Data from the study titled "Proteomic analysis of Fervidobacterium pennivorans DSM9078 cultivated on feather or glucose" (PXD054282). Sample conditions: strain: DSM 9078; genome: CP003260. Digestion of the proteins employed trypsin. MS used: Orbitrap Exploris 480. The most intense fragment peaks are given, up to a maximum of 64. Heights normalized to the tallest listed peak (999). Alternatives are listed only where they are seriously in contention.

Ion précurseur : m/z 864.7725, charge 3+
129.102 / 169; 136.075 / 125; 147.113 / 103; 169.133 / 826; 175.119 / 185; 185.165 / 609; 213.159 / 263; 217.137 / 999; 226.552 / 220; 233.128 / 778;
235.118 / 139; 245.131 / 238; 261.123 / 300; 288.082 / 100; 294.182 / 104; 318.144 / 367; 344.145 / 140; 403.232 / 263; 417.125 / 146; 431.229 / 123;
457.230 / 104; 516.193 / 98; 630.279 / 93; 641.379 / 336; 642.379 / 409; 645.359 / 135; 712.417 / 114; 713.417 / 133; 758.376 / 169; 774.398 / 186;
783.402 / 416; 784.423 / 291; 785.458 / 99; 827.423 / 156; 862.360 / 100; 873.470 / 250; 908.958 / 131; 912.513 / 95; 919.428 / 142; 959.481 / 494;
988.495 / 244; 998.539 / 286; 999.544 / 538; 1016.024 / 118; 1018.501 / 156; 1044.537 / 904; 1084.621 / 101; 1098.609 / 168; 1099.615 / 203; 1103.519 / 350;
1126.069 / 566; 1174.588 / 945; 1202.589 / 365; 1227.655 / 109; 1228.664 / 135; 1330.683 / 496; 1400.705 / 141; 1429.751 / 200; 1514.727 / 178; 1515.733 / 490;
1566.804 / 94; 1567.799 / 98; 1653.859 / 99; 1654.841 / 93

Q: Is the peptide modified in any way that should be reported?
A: No reportable modification.

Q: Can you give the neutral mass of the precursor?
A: Multiplying (m/z − 1.00728) by 3 gives a neutral mass of 2591.296 Da.

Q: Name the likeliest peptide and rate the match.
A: {"IMPYGITYSHVKVDDVEEIVER": "very strong, 99%"}

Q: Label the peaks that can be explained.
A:
Imm-Y	136.075
y1	175.119
internal IV-CO	185.165
internal IV	213.159
a2	217.137
internal PY-CO	233.128
b2	245.131
internal PY	261.123
internal PYG	318.144
internal DVE	344.145
y3	403.232
internal PYGI	431.229
y5	645.359
y6	774.398
y20 3+	783.402
y14 2+	827.423
y7	873.470
y15 2+	908.958
y16 2+	959.481
y8	988.495
y17 2+	1016.024
y18 2+	1044.537
y9	1103.519
y19 2+	1126.069
y20 2+	1174.588
y10	1202.589
y11	1330.683
y12	1429.751
y13	1566.804
y13 iso1	1567.799
y14	1653.859